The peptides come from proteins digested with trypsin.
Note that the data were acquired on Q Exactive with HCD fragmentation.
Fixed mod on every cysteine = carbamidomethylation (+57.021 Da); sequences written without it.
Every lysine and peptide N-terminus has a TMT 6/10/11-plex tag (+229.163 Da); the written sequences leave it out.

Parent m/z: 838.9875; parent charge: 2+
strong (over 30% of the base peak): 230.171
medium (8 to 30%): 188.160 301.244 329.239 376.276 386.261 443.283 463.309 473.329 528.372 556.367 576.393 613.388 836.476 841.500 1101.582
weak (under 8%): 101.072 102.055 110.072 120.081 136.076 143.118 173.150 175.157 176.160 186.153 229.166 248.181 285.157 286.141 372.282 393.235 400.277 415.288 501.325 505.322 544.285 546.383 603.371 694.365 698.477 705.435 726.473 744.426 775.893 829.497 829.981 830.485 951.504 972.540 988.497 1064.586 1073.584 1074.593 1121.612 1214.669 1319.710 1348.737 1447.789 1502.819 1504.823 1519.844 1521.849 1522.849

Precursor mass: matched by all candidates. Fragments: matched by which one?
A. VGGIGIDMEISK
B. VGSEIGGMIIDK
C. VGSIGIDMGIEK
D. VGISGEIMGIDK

Answer: A

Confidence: very high
Fragment assignments: 102.055 is imm E | 230.171 is tag ion | 285.157 is internal GGIG | 286.141 is internal GID | 301.244 is a1 | 329.239 is b1 | 376.276 is y1 | 386.261 is b2 | 415.288 is a3 | 443.283 is b3 | 463.309 is y2 | 528.372 is a4 | 556.367 is b4 | 576.393 is y3 | 613.388 is b5 | 698.477 is a6 | 705.435 is y4 | 726.473 is b6 | 829.981 is p-H2O++ | 830.485 is p-H2O++ M+1 | 836.476 is y5 | 841.500 is b7 | 951.504 is y6 | 972.540 is b8 | 1064.586 is y7 | 1073.584 is a9 | 1074.593 is a9 M+1 | 1101.582 is b9 | 1121.612 is y8 | 1214.669 is b10 | 1348.737 is y11